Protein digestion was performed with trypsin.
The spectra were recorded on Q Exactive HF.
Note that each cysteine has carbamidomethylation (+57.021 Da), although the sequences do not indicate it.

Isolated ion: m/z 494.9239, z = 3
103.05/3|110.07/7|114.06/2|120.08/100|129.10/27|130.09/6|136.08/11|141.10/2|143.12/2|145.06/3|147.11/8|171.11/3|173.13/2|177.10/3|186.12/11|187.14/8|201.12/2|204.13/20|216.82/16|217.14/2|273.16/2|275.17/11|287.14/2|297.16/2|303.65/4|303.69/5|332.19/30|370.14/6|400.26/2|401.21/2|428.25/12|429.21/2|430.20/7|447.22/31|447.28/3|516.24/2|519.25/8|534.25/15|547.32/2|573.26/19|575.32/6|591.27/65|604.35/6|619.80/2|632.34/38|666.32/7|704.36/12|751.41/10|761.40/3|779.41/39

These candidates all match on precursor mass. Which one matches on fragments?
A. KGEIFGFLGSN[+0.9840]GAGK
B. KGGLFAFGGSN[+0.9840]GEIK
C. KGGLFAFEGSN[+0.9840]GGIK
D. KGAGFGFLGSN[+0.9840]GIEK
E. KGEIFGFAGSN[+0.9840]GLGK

A. Ion matches (b and y): 13 for A, 3 for B, 2 for C, 3 for D and 8 for E.

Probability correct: 0.99
Peak labels:
mz,ion
147.11,y1
204.13,y2
275.17,y3
332.19,y4
447.22,y5
534.25,y6
591.27,y7
704.36,y8
186.12,b2
428.25,b4
575.32,b5
632.34,b6
779.41,b7
129.10,y1-18
130.09,y1-17
430.20,y5-17
516.24,y6-18
573.26,y7-18
287.14,y7-18^2
519.25,y11-18^2
297.16,b3-18
761.40,b7-18
547.32,a5
604.35,a6
751.41,a7
143.12,int. LG-28
145.06,int. GS
171.11,int. LG
120.08,Imm-F